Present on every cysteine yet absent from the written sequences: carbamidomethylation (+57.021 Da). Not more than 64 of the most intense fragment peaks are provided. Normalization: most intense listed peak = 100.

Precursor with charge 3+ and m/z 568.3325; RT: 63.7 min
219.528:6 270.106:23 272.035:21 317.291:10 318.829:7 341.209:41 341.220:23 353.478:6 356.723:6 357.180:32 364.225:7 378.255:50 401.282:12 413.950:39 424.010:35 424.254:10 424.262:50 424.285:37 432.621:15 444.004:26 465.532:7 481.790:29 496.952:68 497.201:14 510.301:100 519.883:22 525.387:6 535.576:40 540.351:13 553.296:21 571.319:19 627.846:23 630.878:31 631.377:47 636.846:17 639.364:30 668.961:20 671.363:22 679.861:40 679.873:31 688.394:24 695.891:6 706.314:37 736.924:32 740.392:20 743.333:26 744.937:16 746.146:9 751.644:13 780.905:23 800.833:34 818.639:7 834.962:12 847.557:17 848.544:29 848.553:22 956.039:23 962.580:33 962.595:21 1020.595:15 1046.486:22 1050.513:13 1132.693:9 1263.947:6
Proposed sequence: TIIDQIGDPIVHLLR (prob. 0.99)
PTMs: none
Elemental formula: C77H131N21O22
Mass error: -1.2 ppm
Matched intensity: 30%
Bonds covered: 8 of 14
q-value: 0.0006
Order taken from the database: T1-I2, P9-H12, L13-R15
Fragment matches:
IDQ internal	357.180
y3	401.282
y7^2	424.285
y8^2	481.790
y9^2	510.301
b5-18	553.296
b5	571.319
y11^2	630.878
y11^2 isotope	631.377
y12-17^2	679.873
y12^2	688.394
y13^2	744.937
y7	847.557
y8	962.580
y10	1132.693

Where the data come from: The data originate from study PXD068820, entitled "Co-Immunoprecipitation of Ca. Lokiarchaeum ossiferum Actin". The sample analysed here came from Candidatus Lokiarchaeum ossiferum. Sample conditions: material: formaldehyde-crosslinked cell lysate; treatment: anti-Lokiactin antibody pull-down; extract: immunoprecipitation, on-bead digest. Digest: trypsin. Spectrometer: timsTOF HT.